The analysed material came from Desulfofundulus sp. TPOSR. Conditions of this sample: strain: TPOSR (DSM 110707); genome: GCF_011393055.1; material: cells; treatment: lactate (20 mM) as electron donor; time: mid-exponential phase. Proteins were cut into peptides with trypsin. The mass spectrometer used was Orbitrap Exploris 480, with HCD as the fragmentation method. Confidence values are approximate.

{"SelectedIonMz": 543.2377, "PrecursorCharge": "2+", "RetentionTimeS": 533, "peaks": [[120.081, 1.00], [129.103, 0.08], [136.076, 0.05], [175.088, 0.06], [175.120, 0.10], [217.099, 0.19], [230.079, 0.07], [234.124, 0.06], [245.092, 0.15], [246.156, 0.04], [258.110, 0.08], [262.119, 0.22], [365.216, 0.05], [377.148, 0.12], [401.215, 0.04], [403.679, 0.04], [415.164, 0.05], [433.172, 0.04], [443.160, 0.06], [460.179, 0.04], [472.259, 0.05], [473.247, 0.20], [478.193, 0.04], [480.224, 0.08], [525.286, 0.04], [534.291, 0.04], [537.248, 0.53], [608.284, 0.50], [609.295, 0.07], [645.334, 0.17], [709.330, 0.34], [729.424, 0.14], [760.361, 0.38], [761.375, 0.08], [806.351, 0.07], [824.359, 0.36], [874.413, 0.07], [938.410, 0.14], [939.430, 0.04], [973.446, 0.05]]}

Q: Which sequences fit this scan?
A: FNDTAGSM[Oxidation]AR (confident, 99%)

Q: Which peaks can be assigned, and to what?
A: 120.081 -> Imm-F | 175.120 -> y1 | 230.079 -> internal ND | 234.124 -> a2 | 245.092 -> b2-NH3 | 246.156 -> y2 | 262.119 -> b2 | 377.148 -> b3 | 403.679 -> y8-H2O 2+ | 460.179 -> b4-H2O | 473.247 -> y5-CH4SO | 478.193 -> b4 | 480.224 -> y4 | 537.248 -> y5 | 608.284 -> y6 | 645.334 -> y7-CH4SO | 709.330 -> y7 | 760.361 -> y8-CH4SO | 806.351 -> y8-H2O | 824.359 -> y8 | 938.410 -> y9

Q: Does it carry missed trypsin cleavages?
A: It has none.

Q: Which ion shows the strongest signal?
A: The peak at m/z 120.081 comes from Imm-F, that is, the immonium ion of phenylalanine.

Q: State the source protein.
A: endopeptidase La (lonC, A0A6N7IUR4, Desulfofundulus thermobenzoicus), residues 501 to 510 (shared; other genes: 1).